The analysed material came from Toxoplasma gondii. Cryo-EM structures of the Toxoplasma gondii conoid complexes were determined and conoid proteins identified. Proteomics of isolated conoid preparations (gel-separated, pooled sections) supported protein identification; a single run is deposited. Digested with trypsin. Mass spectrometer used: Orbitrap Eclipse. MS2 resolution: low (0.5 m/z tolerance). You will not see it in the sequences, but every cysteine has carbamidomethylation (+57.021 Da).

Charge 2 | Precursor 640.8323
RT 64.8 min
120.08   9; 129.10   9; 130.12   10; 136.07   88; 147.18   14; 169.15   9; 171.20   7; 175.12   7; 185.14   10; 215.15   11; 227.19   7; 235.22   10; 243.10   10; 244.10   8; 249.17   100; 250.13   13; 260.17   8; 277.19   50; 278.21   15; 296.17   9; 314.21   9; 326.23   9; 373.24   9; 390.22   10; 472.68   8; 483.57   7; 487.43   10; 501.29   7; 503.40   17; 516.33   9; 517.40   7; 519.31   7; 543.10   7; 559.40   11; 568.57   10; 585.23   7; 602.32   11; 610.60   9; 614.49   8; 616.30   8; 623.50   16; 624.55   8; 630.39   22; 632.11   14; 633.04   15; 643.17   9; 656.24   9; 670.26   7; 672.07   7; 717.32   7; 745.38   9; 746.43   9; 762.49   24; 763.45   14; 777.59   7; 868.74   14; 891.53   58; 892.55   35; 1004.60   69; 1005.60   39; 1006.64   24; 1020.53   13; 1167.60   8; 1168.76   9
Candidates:
#1 LYLECDNILK, almost certain
Formula: C57H93N13O18S
Calculated monoisotopic mass: 1279.6482 Da
Precursor error: +1.4 ppm
Bonds covered: 7 of 9
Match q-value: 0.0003
Observed mass: 1279.650 Da
Residues whose order the peaks leave open: N7-L9
Interpreted peaks:
129.10 → y1-H2O
136.07 → Y immonium
147.18 → y1
249.17 → a2
277.19 → b2
390.22 → b3
487.43 → y4
501.29 → b4-H2O
519.31 → b4
602.32 → y5
632.11 → precursor-H2O²⁺
762.49 → y6
763.45 → y6 13C
891.53 → y7
892.55 → y7 13C
1004.60 → y8
1005.60 → y8 13C
1167.60 → y9